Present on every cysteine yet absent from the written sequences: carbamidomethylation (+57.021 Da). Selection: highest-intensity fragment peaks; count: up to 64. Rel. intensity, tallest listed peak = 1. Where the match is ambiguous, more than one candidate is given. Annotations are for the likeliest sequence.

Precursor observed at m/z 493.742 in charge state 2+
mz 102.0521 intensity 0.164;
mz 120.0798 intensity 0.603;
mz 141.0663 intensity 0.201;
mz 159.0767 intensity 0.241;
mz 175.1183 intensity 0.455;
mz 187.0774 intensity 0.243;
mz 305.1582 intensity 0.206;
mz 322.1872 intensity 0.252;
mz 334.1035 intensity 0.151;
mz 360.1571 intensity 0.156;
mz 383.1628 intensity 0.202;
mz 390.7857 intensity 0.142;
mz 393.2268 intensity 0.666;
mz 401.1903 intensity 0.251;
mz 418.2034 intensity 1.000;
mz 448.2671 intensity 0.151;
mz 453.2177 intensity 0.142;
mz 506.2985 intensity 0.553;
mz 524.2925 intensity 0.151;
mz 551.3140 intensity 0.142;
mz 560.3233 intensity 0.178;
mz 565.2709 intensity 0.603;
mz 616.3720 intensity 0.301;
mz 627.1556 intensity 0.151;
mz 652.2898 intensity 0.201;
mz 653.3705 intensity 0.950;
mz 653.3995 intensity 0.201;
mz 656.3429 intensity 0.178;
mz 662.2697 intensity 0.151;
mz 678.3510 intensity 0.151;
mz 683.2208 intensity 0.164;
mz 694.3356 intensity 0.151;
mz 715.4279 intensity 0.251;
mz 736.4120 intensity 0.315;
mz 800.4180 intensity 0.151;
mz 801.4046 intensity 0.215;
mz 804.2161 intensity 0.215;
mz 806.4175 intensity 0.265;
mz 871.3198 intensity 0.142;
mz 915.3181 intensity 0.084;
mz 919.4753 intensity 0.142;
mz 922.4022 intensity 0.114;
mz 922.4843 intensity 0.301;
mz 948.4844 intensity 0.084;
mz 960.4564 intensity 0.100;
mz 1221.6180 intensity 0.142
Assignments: 175.1183 is y1, 322.1872 is y2, 393.2268 is y3, 506.2985 is y4, 653.3705 is y5, 800.4180 is y6, 334.1035 is b3, 305.1582 is y2-NH3, 736.4120 is y6-CH4SO, 159.0767 is a2, 120.0798 is imm F
Interpretation: GEM[Oxidation]FLAFR (99%)
Mods: oxidation on M3
Formula: C45H67N11O12S
Calculated monoisotopic mass: 985.4691 Da
Bond coverage: 6 of 7
Precursor neutral mass: 985.469 Da

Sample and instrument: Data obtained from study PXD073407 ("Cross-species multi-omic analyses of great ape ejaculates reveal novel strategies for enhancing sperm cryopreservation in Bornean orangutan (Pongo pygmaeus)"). Species listed for the study: Pan troglodytes and Pongo pygmaeus. Proteolysis was carried out with trypsin. The mass spectrometer was Orbitrap Fusion.